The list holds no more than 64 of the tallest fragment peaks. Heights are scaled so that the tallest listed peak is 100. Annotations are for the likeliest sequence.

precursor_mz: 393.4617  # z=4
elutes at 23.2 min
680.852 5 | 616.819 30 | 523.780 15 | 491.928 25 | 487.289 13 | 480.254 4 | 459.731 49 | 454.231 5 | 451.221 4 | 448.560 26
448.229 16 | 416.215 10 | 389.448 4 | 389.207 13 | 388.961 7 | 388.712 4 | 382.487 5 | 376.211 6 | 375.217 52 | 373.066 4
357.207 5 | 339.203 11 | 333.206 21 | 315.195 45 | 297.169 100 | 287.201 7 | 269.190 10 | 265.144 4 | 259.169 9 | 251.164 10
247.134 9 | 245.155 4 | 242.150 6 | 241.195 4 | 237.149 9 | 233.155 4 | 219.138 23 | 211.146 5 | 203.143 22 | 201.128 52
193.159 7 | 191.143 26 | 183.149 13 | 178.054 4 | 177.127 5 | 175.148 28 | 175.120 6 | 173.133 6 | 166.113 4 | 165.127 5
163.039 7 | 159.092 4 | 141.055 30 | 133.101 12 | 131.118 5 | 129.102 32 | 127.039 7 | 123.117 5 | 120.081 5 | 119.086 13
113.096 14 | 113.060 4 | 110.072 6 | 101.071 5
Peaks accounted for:
mz,ion
175.120,y1
166.113,y2^2+
416.215,y6^2+
459.731,y7^2+
523.780,y8^2+
616.819,y9^2+
680.852,y10^2+
454.231,y10^3+
491.928,y11^3+
211.146,b2
339.203,b3
451.221,y7-NH3^2+
183.149,a2
388.961,prec-H2O^4+
389.207,prec-NH3^4+
101.071,Q immonium
110.072,H immonium
120.081,F immonium
159.092,W immonium
Candidate peptides:
1. PLQWKSSHFERR: confident
Chemical formula: C71H107N23O18; Calculated mass: 1569.8164 Da; Error: +0.8 ppm; Bonds covered: 8 of 11; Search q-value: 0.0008; Protein: Secretogranin-1 (CHGB, P05060); Protein's organism: Homo sapiens; Order not shown by the fragments: S7-E10

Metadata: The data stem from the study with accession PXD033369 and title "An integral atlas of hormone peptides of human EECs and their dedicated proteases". The sample is from Homo sapiens. Recorded for this sample: genotype: CPE knockout. No protease was added before measurement. For these measurements the instrument was Orbitrap Exploris 480.